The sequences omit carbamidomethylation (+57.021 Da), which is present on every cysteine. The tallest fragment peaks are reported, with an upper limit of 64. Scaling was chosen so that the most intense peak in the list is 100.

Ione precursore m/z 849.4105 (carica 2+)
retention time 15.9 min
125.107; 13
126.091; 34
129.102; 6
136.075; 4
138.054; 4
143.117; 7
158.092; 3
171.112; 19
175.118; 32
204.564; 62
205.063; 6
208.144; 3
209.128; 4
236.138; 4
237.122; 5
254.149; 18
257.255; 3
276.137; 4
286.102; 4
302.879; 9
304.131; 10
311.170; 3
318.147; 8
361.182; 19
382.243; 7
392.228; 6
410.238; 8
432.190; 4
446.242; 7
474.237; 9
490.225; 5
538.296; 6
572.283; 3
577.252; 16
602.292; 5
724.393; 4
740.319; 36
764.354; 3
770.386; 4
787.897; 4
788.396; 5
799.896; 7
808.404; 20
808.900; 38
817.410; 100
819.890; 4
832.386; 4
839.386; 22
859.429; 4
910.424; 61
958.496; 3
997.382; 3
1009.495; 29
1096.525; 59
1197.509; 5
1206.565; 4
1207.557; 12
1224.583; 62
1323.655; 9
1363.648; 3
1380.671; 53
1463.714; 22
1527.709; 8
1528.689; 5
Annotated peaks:
mz,ion
175.118,y1
361.182,y3
490.225,y4
577.252,y5
740.319,y6
839.386,y7
910.424,y8
1009.495,y9
1096.525,y10
1224.583,y11
1323.655,y12
1380.671,y13
1527.709,y14
764.354,y14++
318.147,b2
474.237,b4
602.292,b5
788.396,b7
859.429,b8
958.496,b9
158.092,y1-NH3
1206.565,y11-H2O
1207.557,y11-NH3
1363.648,y13-NH3
1463.714,y14-CH4SO
254.149,b2-CH4SO
311.170,b3-CH4SO
410.238,b4-CH4SO
538.296,b5-CH4SO
724.393,b7-CH4SO
770.386,b7-H2O
143.117,a1
446.242,a4
817.410,precursor-CH4SO++
171.112,internal VA
205.063,internal M(+15.99)G
304.131,internal M(+15.99)GV
432.190,internal M(+15.99)GVQ
126.091,Imm-K(ac)-NH3
136.075,Imm-Y
Candidate: K(+42.01)M(+15.99)GVQSVAVYSEADR (85%); else (+42.01)-KM(+15.99)GVQSVAVYSEADR (15%)
Mods: acetylation on K1 and oxidation on M2 | Formula: C71H116N20O26S | Theoretical neutral mass: 1696.8090 Da | Explained intensity: 76% | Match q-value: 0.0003 | Protein match: Methylcrotonoyl-CoA carboxylase subunit alpha, mitochondrial (Mccc1, Q99MR8) | Position in protein: 66-80 | Taxon: Mus musculus | Observed mass: 1696.806 Da

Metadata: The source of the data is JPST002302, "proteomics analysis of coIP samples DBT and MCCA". Organism(s): Mus musculus. Sample details: genotype: wild type; treatment: anti-MCCA antibody pull-down. The protease used was trypsin. Recorded with HCD fragmentation (instrument: Q Exactive).